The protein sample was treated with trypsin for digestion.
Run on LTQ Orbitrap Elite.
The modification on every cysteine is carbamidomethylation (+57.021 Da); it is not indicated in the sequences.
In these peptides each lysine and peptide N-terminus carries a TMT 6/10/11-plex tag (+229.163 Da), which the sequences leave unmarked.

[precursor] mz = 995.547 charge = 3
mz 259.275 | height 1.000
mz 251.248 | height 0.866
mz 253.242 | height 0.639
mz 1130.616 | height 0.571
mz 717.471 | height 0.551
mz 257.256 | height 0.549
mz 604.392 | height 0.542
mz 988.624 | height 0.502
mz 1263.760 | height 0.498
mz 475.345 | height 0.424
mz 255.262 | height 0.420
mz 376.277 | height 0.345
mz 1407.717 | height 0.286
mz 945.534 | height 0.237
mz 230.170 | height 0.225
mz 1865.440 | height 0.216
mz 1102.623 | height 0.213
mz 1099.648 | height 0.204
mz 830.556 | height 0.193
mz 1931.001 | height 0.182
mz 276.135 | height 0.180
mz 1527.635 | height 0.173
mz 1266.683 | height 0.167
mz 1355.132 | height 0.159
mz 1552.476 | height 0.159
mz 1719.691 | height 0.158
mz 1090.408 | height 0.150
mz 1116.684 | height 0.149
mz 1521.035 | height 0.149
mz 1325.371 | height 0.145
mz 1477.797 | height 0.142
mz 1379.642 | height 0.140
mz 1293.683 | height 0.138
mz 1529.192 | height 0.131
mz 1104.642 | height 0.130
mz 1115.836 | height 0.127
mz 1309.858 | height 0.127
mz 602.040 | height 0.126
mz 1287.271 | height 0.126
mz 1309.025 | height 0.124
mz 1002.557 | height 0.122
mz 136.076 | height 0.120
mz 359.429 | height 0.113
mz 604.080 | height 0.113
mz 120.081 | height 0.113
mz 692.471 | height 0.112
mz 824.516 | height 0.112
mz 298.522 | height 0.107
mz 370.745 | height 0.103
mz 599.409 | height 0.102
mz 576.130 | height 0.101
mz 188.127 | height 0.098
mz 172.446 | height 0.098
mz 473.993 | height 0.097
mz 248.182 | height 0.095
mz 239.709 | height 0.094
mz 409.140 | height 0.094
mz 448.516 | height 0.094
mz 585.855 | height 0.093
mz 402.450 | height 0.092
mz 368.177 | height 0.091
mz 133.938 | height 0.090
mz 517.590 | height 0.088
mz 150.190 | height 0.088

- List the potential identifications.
  KNEDGQYNTNVFQGTILEVK
ID confidence: confident, 99%
Other possibilities: none found

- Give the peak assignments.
  376.277 -> y1+, 475.345 -> y2+, 604.392 -> y3+, 717.471 -> y4+, 830.556 -> y5+, 988.624 -> y7+, 1116.684 -> y8+, 1263.760 -> y9+, 945.534 -> b4+, 1002.557 -> b5+, 1130.616 -> b6+, 1293.683 -> b7+, 1407.717 -> b8+, 1099.648 -> y8-NH3+, 1102.623 -> a6+, 120.081 -> immonium F, 136.076 -> immonium Y, 230.170 -> cleaved tag